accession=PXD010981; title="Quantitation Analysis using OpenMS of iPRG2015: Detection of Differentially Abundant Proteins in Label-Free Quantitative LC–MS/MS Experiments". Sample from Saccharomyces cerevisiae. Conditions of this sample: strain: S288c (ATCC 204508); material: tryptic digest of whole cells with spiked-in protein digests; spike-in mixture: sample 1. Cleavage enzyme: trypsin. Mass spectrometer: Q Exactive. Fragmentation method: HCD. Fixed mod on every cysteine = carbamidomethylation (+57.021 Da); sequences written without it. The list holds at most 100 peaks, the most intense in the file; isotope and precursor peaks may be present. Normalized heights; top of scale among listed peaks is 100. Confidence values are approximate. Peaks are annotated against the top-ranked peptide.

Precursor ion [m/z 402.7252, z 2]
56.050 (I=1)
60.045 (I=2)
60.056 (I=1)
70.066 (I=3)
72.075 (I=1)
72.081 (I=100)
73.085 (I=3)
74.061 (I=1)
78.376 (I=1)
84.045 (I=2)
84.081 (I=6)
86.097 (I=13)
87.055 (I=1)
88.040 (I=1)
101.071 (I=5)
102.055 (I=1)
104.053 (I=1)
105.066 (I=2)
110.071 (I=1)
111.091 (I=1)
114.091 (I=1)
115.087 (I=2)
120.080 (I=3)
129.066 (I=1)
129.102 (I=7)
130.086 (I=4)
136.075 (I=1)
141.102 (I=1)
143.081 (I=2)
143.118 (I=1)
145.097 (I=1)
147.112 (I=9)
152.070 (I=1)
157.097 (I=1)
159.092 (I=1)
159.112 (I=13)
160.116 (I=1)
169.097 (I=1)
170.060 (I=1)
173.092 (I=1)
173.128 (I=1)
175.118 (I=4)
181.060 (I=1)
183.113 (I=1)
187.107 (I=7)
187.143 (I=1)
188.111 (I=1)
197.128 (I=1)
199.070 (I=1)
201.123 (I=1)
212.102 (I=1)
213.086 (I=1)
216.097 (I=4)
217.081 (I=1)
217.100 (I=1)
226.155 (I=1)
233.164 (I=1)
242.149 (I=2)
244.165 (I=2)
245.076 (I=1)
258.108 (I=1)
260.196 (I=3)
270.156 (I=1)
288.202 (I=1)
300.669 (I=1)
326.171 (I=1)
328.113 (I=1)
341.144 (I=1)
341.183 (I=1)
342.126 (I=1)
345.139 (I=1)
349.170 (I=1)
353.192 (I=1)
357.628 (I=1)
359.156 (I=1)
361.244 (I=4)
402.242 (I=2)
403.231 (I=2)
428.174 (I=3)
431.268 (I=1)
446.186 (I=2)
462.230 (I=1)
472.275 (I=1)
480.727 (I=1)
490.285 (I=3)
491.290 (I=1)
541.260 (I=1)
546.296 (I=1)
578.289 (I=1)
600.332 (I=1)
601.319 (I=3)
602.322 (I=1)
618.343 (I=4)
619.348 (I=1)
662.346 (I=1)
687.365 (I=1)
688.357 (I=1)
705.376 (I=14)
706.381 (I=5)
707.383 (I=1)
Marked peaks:
- 147.112: y1+ +K
- 260.196: y2+ +I
- 361.244: y3+ +T
- 490.285: y4+ +E
- 618.343: y5+ +Q
- 705.376: y6+ +S
- 353.192: y6++
- 187.107: b2+ +VS
- 129.102: y1-H2O+
- 130.086: y1-NH3+
- 472.275: y4-H2O+
- 600.332: y5-H2O+
- 601.319: y5-NH3+
- 300.669: y5-H2O++
- 687.365: y6-H2O+
- 169.097: b2-H2O+
- 159.112: a2+
- 216.097: int(SQ)
- 258.108: int(QE)
- 341.144: int(QET-H2O)
- 345.139: int(SQE)
- 359.156: int(QET)
- 446.186: int(SQET)
- 60.045: Imm-S
- 72.081: Imm-V
- 74.061: Imm-T
- 84.045: Imm-E-H2O
- 84.081: Imm-K-NH3
- 86.097: Imm-L/I
- 101.071: Imm-Q
- 102.055: Imm-E
- 73.085: Imm-V 13C
- 160.116: a2+ 13C
- 188.111: b2+ 13C
- 217.100: int(SQ) 13C
- 491.290: y4+ 13C
- 602.322: y5-NH3+ 13C
- 619.348: y5+ 13C
- 706.381: y6+ 13C
- 707.383: y6+ 13C2
ID: VSQETIK
How sure: 99%
Next best: none in contention
Theoretical neutral mass: 803.4389 Da
Mass error: -3.8 ppm
Share of listed intensity explained: 78%
Bond coverage: 6 of 6
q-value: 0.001
Protein: Glutaredoxin-1 (GRX1, P25373)
Observed mass: 803.436 Da